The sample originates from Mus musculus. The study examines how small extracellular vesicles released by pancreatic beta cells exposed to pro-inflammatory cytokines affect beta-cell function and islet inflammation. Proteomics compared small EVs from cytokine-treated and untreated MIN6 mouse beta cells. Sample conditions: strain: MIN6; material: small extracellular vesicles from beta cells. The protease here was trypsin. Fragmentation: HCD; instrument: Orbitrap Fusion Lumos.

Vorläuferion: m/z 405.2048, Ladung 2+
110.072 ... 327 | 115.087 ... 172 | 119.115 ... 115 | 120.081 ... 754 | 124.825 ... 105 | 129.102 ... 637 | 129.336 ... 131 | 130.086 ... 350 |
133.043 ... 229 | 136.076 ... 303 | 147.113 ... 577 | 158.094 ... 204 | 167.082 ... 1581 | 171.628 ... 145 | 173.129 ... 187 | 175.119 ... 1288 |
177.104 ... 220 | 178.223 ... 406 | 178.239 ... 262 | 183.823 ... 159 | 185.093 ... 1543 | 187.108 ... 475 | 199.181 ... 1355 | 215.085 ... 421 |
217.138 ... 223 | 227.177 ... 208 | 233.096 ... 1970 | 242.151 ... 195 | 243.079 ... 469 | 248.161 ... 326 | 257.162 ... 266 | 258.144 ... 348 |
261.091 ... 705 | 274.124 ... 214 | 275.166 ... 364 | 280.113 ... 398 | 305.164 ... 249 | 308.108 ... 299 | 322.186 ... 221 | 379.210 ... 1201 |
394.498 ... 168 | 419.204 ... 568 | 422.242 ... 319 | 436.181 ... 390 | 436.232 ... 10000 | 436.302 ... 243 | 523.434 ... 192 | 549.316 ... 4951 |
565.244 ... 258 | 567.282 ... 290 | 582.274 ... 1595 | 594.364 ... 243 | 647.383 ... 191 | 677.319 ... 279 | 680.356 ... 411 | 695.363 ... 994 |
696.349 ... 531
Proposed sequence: EMIGGFR [0.99]
PTMs: none; Chemical formula: C35H56N10O10S; Calculated monoisotopic mass: 808.3902 Da; Mass error: +6.0 ppm; Cleavages seen: 6 of 6; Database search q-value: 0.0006; Cleavage: one end was not made by the enzyme
Marked peaks: {"120.081": "Imm-F", "158.094": "y1-NH3", "175.119": "y1", "233.096": "a2", "243.079": "b2-H2O", "261.091": "b2", "305.164": "y2-NH3", "322.186": "y2", "379.210": "y3", "419.204": "y4-NH3", "436.232": "y4", "549.316": "y5", "680.356": "y6"}